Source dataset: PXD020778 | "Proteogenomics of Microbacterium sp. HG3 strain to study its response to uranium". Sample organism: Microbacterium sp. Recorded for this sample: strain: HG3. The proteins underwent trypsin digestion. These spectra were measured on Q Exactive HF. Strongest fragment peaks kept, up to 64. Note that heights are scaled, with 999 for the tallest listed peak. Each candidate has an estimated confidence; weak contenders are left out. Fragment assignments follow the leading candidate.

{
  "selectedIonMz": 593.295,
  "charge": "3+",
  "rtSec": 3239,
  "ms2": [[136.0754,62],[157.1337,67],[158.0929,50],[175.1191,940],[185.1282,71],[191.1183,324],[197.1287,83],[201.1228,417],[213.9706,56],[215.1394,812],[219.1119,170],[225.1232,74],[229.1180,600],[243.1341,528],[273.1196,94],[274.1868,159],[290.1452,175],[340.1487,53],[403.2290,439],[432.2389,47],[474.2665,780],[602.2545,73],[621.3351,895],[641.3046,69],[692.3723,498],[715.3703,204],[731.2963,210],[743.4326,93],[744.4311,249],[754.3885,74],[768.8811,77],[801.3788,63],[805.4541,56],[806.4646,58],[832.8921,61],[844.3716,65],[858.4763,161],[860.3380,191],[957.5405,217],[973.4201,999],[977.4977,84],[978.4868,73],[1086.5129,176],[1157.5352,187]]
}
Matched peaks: 175.12 -> y_1+, 290.15 -> y_2+, 403.23 -> y_3+, 474.27 -> y_4+, 621.34 -> y_5+, 692.37 -> y_6+, 805.45 -> y_7+, 977.50 -> y_9+, 832.89 -> y_15++, 243.13 -> b_2+, 801.38 -> b_7+, 973.42 -> b_9+, 1086.51 -> b_10+, 1157.54 -> b_11+, 158.09 -> y_1-NH3+, 273.12 -> y_2-NH3+, 225.12 -> b_2-H2O+, 215.14 -> a_2+, 157.13 -> int. LA-CO, 185.13 -> int. LA, 191.12 -> int. AF-CO, 201.12 -> int. DL-CO, 219.11 -> int. AF, 229.12 -> int. DL, 806.46 -> y_7+ M+1
ID: IEEGRTDGDLAFAIDR (0.65); alternatively IEDGRTEGDLAFAIDR (0.35)
Observed mass: 1776.863 Da